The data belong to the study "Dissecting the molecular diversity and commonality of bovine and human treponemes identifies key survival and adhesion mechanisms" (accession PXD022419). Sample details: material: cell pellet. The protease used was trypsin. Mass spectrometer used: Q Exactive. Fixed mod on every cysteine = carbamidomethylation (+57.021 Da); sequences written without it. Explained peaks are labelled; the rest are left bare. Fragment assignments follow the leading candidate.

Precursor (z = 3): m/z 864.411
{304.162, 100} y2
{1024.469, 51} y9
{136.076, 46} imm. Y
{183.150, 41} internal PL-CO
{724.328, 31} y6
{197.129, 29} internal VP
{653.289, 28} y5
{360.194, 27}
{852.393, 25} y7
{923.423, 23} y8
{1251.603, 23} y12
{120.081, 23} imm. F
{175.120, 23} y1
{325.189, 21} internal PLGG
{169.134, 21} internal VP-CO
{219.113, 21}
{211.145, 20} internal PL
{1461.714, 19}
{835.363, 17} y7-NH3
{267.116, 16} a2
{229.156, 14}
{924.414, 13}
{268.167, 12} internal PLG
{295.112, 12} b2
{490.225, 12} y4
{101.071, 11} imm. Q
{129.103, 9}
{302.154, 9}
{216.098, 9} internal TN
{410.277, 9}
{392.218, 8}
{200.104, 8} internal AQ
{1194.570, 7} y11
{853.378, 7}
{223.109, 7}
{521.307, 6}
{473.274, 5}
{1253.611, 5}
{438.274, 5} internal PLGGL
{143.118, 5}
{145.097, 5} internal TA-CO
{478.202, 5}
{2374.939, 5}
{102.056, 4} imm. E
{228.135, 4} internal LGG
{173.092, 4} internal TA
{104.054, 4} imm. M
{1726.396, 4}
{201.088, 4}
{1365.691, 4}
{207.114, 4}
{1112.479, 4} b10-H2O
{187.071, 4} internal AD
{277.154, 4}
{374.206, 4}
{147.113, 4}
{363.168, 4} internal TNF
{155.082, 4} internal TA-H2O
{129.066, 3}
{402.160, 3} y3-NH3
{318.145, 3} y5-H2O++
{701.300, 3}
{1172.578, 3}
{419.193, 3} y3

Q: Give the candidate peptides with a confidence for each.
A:
  YMADTNFTSVPLGGLTAQAYADER: 0.99

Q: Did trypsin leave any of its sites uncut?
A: None were missed.

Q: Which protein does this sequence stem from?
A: Glutathione hydrolase proenzyme (ggt, A0A0B7GPJ9, Treponema phagedenis), residues 358 to 381.